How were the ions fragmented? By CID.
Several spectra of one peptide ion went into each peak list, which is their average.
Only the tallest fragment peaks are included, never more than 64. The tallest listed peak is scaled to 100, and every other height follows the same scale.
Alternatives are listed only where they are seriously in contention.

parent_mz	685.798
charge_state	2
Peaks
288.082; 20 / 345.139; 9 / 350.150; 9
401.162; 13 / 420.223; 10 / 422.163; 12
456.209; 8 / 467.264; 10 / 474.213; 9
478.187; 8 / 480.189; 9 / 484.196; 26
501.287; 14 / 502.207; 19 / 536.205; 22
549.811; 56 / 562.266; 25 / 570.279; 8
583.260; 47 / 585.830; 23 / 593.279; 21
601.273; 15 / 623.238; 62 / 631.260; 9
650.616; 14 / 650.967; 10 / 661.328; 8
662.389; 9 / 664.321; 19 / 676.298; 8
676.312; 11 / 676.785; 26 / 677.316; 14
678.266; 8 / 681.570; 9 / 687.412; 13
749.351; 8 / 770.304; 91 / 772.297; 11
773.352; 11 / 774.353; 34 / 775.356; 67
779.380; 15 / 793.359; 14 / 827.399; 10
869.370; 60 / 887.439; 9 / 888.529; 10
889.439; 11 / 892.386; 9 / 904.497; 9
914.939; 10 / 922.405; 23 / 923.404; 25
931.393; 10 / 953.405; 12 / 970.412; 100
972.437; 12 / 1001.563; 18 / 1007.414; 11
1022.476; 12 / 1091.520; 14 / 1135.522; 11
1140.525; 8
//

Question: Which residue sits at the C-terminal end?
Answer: K, lysine.

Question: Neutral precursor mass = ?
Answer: 1369.581 Da = 2 × (m/z − 1.00728).

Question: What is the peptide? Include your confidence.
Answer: {"DDGLTVFSGGC(cam)DK": "99%"}

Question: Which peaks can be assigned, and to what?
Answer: 422.16 y3; 536.21 y5; 623.24 y6; 770.30 y7; 869.37 y8; 970.41 y9; 1140.53 y11; 288.08 b3; 401.16 b4; 502.21 b5; 601.27 b6; 892.39 b9; 953.41 y9-NH3; 484.20 b5-H2O; 583.26 b6-H2O; 931.39 b10-H2O; 474.21 a5; 676.79 prec-H2O^2

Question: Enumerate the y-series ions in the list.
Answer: y3, y5, y6, y7, y8, y9 and y11.